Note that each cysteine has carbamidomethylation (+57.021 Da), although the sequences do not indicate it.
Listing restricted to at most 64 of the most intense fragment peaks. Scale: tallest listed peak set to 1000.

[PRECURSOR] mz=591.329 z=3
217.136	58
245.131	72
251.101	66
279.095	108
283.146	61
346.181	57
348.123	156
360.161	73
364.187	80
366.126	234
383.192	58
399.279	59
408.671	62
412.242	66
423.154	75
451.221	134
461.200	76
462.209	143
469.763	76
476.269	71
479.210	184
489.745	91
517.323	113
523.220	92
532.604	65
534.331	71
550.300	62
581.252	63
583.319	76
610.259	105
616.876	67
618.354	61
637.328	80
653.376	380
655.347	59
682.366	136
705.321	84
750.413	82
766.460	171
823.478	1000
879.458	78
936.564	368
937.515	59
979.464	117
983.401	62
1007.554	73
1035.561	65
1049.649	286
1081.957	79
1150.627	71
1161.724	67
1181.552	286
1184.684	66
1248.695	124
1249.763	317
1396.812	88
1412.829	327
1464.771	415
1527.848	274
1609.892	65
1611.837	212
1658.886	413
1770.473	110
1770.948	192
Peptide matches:
1. IMDYSLLLGIHDIIR, probability 0.99
Modifications: none; Matched intensity: 50%; Cleavages seen: 10 of 14; Source protein: Phosphatidylinositol 5-phosphate 4-kinase type-2 gamma (PIP4K2C, Q8TBX8); Taxon: Homo sapiens
Peak labels:
- a(2), 217.136
- b(2), 245.131
- YS internal, 251.101
- b(3), 360.161
- YSL internal, 364.187
- y(7)++, 412.242
- DYSL internal, 479.210
- b(4), 523.220
- b(5), 610.259
- y(11)-NH3++, 616.876
- y(5), 653.376
- b(6)-H2O, 705.321
- y(6), 766.460
- y(7), 823.478
- y(8), 936.564
- y(9), 1049.649
- y(11), 1249.763
- y(12), 1412.829
- y(13), 1527.848
- y(14), 1658.886

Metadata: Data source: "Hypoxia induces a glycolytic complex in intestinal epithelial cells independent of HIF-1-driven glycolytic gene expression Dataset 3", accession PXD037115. Biological source: Homo sapiens. Sample details: strain: Caco-2; material: cells. Digestion enzyme: trypsin. Measured on Q Exactive. Charge deconvolution was applied to those fragments whose charge was readable.